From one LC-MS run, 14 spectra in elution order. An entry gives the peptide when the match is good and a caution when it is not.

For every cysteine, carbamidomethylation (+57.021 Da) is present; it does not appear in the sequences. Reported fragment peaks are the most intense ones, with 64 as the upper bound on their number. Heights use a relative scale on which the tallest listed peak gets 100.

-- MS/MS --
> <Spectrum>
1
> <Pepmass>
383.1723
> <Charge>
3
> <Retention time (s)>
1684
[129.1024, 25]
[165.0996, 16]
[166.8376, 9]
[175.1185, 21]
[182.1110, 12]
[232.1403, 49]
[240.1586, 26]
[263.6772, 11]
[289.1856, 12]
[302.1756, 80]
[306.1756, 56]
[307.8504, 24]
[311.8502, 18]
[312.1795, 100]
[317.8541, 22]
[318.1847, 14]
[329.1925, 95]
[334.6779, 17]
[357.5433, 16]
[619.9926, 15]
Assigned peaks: 329.1925 -> y3 | 232.1403 -> y2 | 175.1185 -> y1 | 165.0996 -> y3++
Assignment: KRSS(+79.97)LS(+79.97)PGR
Match probability: 50%
Other contenders: KRS(+79.97)SLS(+79.97)PGR, 40%; another sequence or form, 10%
The fragments leave the site open.
Observed mass: 1146.495 Da

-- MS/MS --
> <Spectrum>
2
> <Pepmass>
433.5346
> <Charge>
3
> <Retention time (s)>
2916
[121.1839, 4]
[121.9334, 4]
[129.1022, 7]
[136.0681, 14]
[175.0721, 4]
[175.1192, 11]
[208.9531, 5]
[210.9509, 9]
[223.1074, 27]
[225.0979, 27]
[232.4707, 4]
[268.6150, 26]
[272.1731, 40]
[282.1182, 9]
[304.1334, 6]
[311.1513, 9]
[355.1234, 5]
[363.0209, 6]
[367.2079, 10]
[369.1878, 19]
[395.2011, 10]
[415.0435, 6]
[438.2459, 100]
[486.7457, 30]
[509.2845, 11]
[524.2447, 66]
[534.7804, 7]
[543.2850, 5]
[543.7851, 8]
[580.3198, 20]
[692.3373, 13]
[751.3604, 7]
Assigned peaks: 438.2459 -> y4-H3PO4 | 524.2447 -> b5 | 272.1731 -> y2 | 225.0979 -> b2 | 268.6150 -> y4++ | 580.3198 -> y6-H3PO4 | 692.3373 -> b7 | 509.2845 -> y5-H3PO4 | 175.1192 -> y1 | 395.2011 -> b4 | 367.2079 -> a4 | 282.1182 -> b3 | 311.1513 -> b6++ | 304.1334 -> y5++
Assignment: SHGLEPAAPS(+79.97)PR
Match probability: 99%
Precursor mass error: +0.3 ppm
Observed mass: 1297.582 Da

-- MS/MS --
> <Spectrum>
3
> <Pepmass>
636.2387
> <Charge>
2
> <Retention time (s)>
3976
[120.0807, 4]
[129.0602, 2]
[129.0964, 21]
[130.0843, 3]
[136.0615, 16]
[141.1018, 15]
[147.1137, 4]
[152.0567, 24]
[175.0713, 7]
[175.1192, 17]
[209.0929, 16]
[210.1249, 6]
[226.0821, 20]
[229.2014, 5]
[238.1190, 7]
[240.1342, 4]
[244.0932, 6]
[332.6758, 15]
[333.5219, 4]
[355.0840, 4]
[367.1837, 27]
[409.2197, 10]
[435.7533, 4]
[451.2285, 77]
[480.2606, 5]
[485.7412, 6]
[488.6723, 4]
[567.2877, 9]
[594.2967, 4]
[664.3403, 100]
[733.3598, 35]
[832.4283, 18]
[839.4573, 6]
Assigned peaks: 664.3403 -> y6 | 733.3598 -> y7-H3PO4 | 367.1837 -> y7-H3PO4++ | 832.4283 -> y8-H3PO4 | 175.1192 -> y1 | 332.6758 -> y6++ | 409.2197 -> y3 | 567.2877 -> y5 | 175.0713 -> b2 | 244.0932 -> b3-H3PO4 | 480.2606 -> y4 | 120.0807 -> immonium F
Assignment: SSS(+79.97)VS(+79.97)PSASFR
Match probability: 85%
Other contenders: SS(+79.97)SVS(+79.97)PSASFR, 5%; S(+79.97)SSVS(+79.97)PSASFR, 5%
The fragments leave the site open.
Precursor mass error: -0.3 ppm
Observed mass: 1270.463 Da

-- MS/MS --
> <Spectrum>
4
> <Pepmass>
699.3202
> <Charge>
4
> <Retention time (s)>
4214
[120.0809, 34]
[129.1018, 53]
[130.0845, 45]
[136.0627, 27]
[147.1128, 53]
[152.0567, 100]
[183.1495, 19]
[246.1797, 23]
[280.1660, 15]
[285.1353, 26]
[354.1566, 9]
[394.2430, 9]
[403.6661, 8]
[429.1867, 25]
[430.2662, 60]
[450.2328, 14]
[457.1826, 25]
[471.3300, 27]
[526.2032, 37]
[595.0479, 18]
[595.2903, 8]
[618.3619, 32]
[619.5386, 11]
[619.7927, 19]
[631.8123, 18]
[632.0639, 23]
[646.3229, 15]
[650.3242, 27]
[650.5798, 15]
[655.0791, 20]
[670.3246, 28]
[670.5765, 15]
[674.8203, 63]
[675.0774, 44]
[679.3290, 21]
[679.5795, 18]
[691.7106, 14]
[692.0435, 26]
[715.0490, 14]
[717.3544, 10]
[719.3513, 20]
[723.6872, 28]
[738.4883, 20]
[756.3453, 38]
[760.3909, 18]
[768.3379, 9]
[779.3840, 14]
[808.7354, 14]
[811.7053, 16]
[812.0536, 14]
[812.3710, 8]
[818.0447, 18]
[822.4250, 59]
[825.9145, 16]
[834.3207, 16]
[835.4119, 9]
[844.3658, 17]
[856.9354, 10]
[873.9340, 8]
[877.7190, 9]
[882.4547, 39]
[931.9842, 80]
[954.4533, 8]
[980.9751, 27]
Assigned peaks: 931.9842 -> y17-H3PO4++ | 674.8203 -> precursor-H3PO4++++ | 430.2662 -> y4 | 147.1128 -> y1 | 129.1018 -> y1-H2O | 130.0845 -> y1-NH3 | 675.0774 -> precursor-H3PO4++++ M+1 | 882.4547 -> y16-H3PO4++ | 526.2032 -> b5-H3PO4 | 120.0809 -> immonium F | 980.9751 -> y17++ | 429.1867 -> a4 | 457.1826 -> b4 | 246.1797 -> y2 | 719.3513 -> y13-H3PO4++ | 619.7927 -> y21++++ M+1 | 825.9145 -> y15-H3PO4++ | 834.3207 -> b7 | 450.2328 -> y8-H3PO4++ | 619.5386 -> y21++++ | 768.3379 -> y13++ | 835.4119 -> b8-H3PO4
Assignment: GDFHS(+79.97)PIVLGRPPNTEDRES(+79.97)PSVK
Match probability: 85%
Other contenders: another sequence or form, 15%
Precursor mass error: -0.3 ppm
Observed mass: 2793.252 Da

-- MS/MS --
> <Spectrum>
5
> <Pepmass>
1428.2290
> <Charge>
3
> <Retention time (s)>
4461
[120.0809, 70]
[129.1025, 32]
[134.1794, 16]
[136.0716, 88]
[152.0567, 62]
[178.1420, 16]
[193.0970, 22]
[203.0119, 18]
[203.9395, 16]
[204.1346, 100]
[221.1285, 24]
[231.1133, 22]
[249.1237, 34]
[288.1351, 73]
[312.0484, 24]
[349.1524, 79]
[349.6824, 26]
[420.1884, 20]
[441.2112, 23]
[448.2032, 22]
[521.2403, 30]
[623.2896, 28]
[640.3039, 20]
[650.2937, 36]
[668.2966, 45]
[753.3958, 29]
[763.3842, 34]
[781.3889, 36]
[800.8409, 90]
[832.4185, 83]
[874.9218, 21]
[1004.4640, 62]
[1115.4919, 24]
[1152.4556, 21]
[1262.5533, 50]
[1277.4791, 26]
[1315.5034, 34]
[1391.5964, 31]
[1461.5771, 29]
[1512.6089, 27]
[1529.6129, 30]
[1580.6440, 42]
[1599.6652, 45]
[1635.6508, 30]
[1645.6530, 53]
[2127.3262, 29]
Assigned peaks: 204.1346 -> y2 | 832.4185 -> y7 | 349.1524 -> internal-GYQ | 288.1351 -> b3-H2O | 120.0809 -> immonium F | 1004.4640 -> y9 | 1262.5533 -> y11 | 650.2937 -> b6-H2O | 781.3889 -> b7 | 763.3842 -> b7-H2O | 1315.5034 -> y25-H3PO4++ | 249.1237 -> b2 | 129.1025 -> y1-H2O | 1391.5964 -> y12 | 753.3958 -> a7 | 1115.4919 -> y10-H2O | 221.1285 -> a2 | 448.2032 -> y4 | 231.1133 -> b2-H2O | 420.1884 -> internal-GYQA
Assignment: FTGYQAIQQQSSSET(+79.97)EGEGGNTADAS(+79.97)SEEEGDRVEEDGK
Match probability: 10%
Other contenders: FTGYQAIQQQSSSETEGEGGNT(+79.97)ADAS(+79.97)SEEEGDRVEEDGK, 10%; FTGYQAIQQQSSSETEGEGGNTADAS(+79.97)S(+79.97)EEEGDRVEEDGK, 10%; FTGYQAIQQQSSSET(+79.97)EGEGGNT(+79.97)ADASSEEEGDRVEEDGK, 10%; another sequence or form, 60%
The fragments leave the site open.
Observed mass: 4281.665 Da

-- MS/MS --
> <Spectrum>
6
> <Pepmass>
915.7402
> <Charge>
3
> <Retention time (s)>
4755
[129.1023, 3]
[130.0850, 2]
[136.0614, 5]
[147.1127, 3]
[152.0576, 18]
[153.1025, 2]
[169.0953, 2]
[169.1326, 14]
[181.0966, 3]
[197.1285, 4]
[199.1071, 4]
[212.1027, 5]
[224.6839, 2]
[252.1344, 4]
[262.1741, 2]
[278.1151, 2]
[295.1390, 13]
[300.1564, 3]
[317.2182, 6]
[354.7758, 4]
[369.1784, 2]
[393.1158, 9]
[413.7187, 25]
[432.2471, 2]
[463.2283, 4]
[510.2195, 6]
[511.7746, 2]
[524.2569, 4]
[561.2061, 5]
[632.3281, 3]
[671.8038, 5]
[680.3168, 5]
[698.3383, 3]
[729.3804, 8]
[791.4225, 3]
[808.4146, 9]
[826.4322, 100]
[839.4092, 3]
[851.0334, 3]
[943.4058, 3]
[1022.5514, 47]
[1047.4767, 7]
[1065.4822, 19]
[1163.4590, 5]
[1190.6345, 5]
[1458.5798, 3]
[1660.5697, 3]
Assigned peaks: 826.4322 -> y8 | 1022.5514 -> y10 | 413.7187 -> y8++ | 1065.4822 -> b11-H3PO4 | 169.1326 -> internal-PV-CO | 808.4146 -> y8-H2O | 393.1158 -> internal-PNT(+79.97) | 729.3804 -> y7 | 510.2195 -> internal-PPAED | 317.2182 -> y3 | 1163.4590 -> b11 | 561.2061 -> internal-PNT(+79.97)PA | 212.1027 -> internal-PN | 1190.6345 -> y12 | 197.1285 -> internal-PV | 199.1071 -> b2 | 129.1023 -> y1-H2O | 147.1127 -> y1 | 300.1564 -> b3 | 632.3281 -> y6 | 181.0966 -> b2-H2O | 169.0953 -> internal-PA | 511.7746 -> y10++ | 432.2471 -> y4 | 130.0850 -> y1-NH3
Assignment: TPTPST(+79.97)PGDTQPNT(+79.97)PAPVPPAEDGIK
Match probability: 50%
Other contenders: TPTPS(+79.97)TPGDTQPNT(+79.97)PAPVPPAEDGIK, 30%; TPT(+79.97)PSTPGDTQPNT(+79.97)PAPVPPAEDGIK, 5%; another sequence or form, 15%
The fragments leave the site open.
Observed mass: 2744.199 Da

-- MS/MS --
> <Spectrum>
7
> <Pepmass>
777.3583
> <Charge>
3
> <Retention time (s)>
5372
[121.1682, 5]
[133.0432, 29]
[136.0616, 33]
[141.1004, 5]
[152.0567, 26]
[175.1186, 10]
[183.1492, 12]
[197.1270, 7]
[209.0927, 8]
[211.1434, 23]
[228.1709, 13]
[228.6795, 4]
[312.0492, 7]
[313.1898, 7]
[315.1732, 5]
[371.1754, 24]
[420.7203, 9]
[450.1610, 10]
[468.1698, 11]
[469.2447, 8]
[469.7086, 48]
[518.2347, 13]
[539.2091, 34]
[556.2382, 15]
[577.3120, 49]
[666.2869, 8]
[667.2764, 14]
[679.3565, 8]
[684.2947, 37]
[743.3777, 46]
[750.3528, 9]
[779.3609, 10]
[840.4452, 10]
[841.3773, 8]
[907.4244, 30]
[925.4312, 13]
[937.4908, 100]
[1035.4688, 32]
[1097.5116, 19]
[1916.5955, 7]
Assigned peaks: 937.4908 -> y9-H3PO4 | 577.3120 -> y5 | 469.7086 -> y8++ | 743.3777 -> y7-H3PO4 | 684.2947 -> b7 | 539.2091 -> b6-NH3 | 1035.4688 -> y9 | 907.4244 -> b9-H2O | 133.0432 -> immonium C(cam) | 371.1754 -> internal-PLC | 211.1434 -> internal-PL | 1097.5116 -> y10-H3PO4 | 556.2382 -> b6 | 667.2764 -> b7-NH3 | 925.4312 -> b9 | 518.2347 -> y9++ | 183.1492 -> internal-PL-CO | 468.1698 -> b5-NH3 | 840.4452 -> y8-H3PO4 | 779.3609 -> b8-H2O | 175.1186 -> y1 | 420.7203 -> y8-H3PO4++ | 469.2447 -> y9-H3PO4++ | 666.2869 -> b7-H2O | 209.0927 -> b2-NH3
Assignment: QPDSGAQIQPLCPPPS(+79.97)PGTFR
Match probability: 90%
Precursor mass error: -1.4 ppm
Observed mass: 2329.053 Da

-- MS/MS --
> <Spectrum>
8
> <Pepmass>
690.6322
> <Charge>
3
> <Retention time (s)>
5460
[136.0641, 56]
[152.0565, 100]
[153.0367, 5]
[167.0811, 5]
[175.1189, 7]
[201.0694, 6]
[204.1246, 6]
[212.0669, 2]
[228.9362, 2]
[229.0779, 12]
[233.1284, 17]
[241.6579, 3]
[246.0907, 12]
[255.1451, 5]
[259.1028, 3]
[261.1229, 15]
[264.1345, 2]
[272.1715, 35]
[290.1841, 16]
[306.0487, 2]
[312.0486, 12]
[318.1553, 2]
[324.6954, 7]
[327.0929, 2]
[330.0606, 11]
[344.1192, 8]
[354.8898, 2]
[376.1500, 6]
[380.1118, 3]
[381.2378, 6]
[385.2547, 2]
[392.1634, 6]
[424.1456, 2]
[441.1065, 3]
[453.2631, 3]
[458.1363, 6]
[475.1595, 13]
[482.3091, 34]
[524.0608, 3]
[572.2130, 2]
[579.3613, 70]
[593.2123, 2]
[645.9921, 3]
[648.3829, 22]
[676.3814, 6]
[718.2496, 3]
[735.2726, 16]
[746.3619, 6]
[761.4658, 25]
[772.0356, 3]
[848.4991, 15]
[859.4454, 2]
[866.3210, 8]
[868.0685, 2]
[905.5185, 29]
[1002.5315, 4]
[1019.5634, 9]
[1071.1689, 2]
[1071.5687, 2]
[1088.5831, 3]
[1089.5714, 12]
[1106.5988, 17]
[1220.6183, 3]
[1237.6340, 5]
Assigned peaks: 735.2726 -> y5 | 866.3210 -> b6 | 175.1189 -> y1 | 718.2496 -> y5-NH3
Assignment: KFESMY(+79.97)VEKLY(+79.97)GPYR
Match probability: 35%
Other contenders: KFESMY(+79.97)VEKLYGPY(+79.97)R, 15%; KFES(+79.97)MYVEKLY(+79.97)GPYR, 5%; another sequence or form, 45%
The fragments leave the site open.
Observed mass: 2068.875 Da

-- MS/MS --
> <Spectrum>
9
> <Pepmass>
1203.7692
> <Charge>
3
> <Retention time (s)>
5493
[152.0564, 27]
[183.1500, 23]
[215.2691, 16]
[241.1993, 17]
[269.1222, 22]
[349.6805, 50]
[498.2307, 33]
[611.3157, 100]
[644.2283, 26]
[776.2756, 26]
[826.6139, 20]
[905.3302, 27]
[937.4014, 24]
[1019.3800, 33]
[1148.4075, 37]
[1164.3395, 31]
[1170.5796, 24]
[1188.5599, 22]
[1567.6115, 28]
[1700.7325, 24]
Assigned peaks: 611.3157 -> b8-H3PO4 | 1148.4075 -> y9 | 498.2307 -> b7-H3PO4 | 1019.3800 -> y8 | 905.3302 -> y7 | 776.2756 -> y6 | 644.2283 -> y5-H2O | 269.1222 -> b4-H3PO4
Assignment: GAS(+79.97)AATGIPLES(+79.97)DEDSNDNDNDIENENCMHTN
Match probability: 20%
Other contenders: GAS(+79.97)AATGIPLESDEDS(+79.97)NDNDNDIENENCMHTN, 20%; GASAAT(+79.97)GIPLES(+79.97)DEDSNDNDNDIENENCMHTN, 10%; GASAAT(+79.97)GIPLESDEDS(+79.97)NDNDNDIENENCMHTN, 10%; another sequence or form, 40%
The fragments leave the site open.
Observed mass: 3608.286 Da

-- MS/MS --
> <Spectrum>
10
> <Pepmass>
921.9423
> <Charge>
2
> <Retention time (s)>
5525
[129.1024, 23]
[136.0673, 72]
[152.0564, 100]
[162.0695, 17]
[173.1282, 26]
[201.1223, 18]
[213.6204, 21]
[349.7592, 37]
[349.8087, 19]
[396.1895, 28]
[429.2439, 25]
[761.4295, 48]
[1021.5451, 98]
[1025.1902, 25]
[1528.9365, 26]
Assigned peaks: 1021.5451 -> y8 | 761.4295 -> y6 | 173.1282 -> a2 | 201.1223 -> b2
Assignment: TVQPTQS(+79.97)PYPTQLFR
Match probability: 55%
Other contenders: another sequence or form, 45%
Observed mass: 1841.870 Da

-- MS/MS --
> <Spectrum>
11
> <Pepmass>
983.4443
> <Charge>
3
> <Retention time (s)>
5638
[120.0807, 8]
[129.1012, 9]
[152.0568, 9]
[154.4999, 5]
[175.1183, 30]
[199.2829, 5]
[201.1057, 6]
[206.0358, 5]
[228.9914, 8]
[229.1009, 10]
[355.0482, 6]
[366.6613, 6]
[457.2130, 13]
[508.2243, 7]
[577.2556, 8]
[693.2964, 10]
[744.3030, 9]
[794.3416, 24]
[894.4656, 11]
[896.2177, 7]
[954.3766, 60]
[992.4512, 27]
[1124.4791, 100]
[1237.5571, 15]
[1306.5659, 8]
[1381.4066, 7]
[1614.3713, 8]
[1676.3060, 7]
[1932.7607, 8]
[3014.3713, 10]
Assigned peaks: 1124.4791 -> y10 | 954.3766 -> y8 | 175.1183 -> y1 | 992.4512 -> b9-H2O | 794.3416 -> y7 | 1237.5571 -> y11 | 457.2130 -> internal-PMLD | 229.1009 -> internal-PM | 693.2964 -> y6 | 1306.5659 -> y12-H2O | 508.2243 -> y4 | 201.1057 -> internal-PM-CO
Assignment: KVS(+79.97)VDQTATPMLDGTSLGICTGQSMDR
Match probability: 40%
Other contenders: KVSVDQTAT(+79.97)PMLDGTSLGICTGQSMDR, 30%; KVSVDQT(+79.97)ATPMLDGTSLGICTGQSMDR, 20%; another sequence or form, 10%
The fragments leave the site open.
Observed mass: 2947.311 Da

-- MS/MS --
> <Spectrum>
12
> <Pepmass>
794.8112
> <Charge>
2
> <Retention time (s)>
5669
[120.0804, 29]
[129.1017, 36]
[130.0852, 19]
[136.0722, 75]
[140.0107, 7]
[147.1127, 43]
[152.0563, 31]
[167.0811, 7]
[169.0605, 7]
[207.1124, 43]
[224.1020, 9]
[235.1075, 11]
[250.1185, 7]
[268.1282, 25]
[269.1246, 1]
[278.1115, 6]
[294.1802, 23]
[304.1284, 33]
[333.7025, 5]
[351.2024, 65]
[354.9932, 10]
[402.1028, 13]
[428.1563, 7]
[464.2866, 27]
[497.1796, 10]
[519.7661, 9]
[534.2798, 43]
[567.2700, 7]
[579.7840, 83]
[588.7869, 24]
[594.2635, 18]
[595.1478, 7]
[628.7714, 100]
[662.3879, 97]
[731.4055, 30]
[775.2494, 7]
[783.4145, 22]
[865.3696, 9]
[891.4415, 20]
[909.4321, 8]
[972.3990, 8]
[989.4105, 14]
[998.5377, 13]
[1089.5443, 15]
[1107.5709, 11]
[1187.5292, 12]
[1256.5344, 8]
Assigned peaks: 628.7714 -> y11-H3PO4++ | 662.3879 -> y6 | 351.2024 -> y3 | 207.1124 -> a2 | 147.1127 -> y1 | 129.1017 -> y1-H2O | 304.1284 -> b3-H3PO4 | 731.4055 -> y7-H3PO4 | 120.0804 -> immonium F | 464.2866 -> y4 | 294.1802 -> y2 | 891.4415 -> y8-H3PO4 | 130.0852 -> y1-NH3 | 594.2635 -> y10++ | 1089.5443 -> y10-H3PO4 | 989.4105 -> y8 | 402.1028 -> b3 | 1187.5292 -> y10 | 235.1075 -> b2 | 1256.5344 -> y11-H3PO4 | 972.3990 -> y8-NH3
Assignment: AYS(+79.97)PTCS(+79.97)PTLGFK
Match probability: 99%
Precursor mass error: -0.2 ppm
Observed mass: 1587.608 Da

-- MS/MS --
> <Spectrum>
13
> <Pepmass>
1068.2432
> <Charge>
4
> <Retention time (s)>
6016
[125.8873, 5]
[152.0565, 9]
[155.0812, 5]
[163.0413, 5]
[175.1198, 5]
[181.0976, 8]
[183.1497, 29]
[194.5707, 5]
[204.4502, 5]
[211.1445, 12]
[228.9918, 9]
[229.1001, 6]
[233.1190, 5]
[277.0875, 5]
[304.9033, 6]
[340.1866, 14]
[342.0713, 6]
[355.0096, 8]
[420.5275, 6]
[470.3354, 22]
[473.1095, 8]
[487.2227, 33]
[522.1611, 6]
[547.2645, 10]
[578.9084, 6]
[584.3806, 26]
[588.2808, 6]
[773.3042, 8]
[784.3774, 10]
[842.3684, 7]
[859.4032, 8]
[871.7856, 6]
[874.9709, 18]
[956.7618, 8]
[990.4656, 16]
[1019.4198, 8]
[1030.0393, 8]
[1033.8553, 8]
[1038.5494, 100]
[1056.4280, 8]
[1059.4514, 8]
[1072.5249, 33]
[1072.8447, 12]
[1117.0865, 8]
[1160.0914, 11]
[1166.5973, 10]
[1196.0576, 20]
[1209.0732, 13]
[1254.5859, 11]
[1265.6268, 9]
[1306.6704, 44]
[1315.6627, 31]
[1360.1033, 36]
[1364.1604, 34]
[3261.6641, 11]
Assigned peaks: 1038.5494 -> y19++ | 487.2227 -> internal-PIEM(+15.99) | 584.3806 -> y5 | 470.3354 -> y4 | 874.9709 -> y16++ | 340.1866 -> internal-PIE | 1209.0732 -> y22++ | 1160.0914 -> y22-H3PO4++ | 1265.6268 -> y23++ | 1056.4280 -> b10 | 1030.0393 -> y19-NH3++ | 522.1611 -> b5-H2O | 342.0713 -> b3
Assignment: SSS(+79.97)PTSSLTQPIEM(+15.99)PTLSSS(+79.97)PTEERPTVGPGQQDNPLLK
Match probability: 35%
Other contenders: SSS(+79.97)PTSSLTQPIEM(+15.99)PTLS(+79.97)SSPTEERPTVGPGQQDNPLLK, 10%; S(+79.97)SSPTSSLTQPIEM(+15.99)PTLSSS(+79.97)PTEERPTVGPGQQDNPLLK, 10%; SSS(+79.97)PTSSLTQPIEM(+15.99)PTLSS(+79.97)SPTEERPTVGPGQQDNPLLK, 10%; another sequence or form, 35%
The fragments leave the site open.
Observed mass: 4268.944 Da

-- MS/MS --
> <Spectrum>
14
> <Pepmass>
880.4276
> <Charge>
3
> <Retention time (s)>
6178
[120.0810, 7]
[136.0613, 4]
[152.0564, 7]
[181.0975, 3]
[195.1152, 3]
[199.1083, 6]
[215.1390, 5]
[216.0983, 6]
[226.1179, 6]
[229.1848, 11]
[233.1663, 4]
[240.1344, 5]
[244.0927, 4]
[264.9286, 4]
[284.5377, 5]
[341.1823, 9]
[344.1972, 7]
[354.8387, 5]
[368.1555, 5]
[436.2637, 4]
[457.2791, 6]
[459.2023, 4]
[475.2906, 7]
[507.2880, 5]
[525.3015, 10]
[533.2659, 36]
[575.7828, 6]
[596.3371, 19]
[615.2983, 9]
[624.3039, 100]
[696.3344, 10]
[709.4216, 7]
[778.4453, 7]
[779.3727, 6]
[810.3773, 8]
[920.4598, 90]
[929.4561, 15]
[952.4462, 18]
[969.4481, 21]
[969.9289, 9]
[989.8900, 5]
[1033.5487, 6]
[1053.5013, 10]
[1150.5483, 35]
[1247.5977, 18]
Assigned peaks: 624.3039 -> y12++ | 533.2659 -> y5 | 1150.5483 -> y11 | 596.3371 -> b7 | 952.4462 -> y9 | 1247.5977 -> y12 | 696.3344 -> y6 | 1053.5013 -> y10 | 525.3015 -> b6 | 341.1823 -> b4 | 615.2983 -> y12-H2O++ | 810.3773 -> y7 | 778.4453 -> b9-H3PO4 | 709.4216 -> b8 | 575.7828 -> y11++ | 199.1083 -> b2 | 507.2880 -> b6-H2O | 215.1390 -> internal-LT | 240.1344 -> internal-PAA | 436.2637 -> b5-H2O | 181.0975 -> b2-H2O
Assignment: TPAALAALS(+79.97)LTGSGTPPTAANYPSSSR
Match probability: 40%
Other contenders: TPAALAALSLTGS(+79.97)GTPPTAANYPSSSR, 25%; TPAALAALSLT(+79.97)GSGTPPTAANYPSSSR, 15%; TPAALAALSLTGSGT(+79.97)PPTAANYPSSSR, 15%
The fragments leave the site open.
Observed mass: 2638.261 Da

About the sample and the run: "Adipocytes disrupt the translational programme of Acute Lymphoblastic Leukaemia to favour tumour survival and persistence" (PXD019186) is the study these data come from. The sample material stems from Homo sapiens. The study asks how bone marrow adipocytes change the signalling of acute lymphoblastic leukaemia cells. Nalm-6 cells were co-cultured with 3T3-L1 adipocytes or pre-adipocytes for 24 or 72 h, then profiled by label-free phosphoproteomics. There were two biological replicates per condition, each injected twice. Conditions of this sample: strain: Nalm-6; material: leukaemia cells isolated from co-culture; health: acute lymphoblastic leukaemia; medium: RPMI 1640 with 10% FBS; extract: phosphopeptides (TiO2 enrichment). The digestion used trypsin. Recorded on Q Exactive.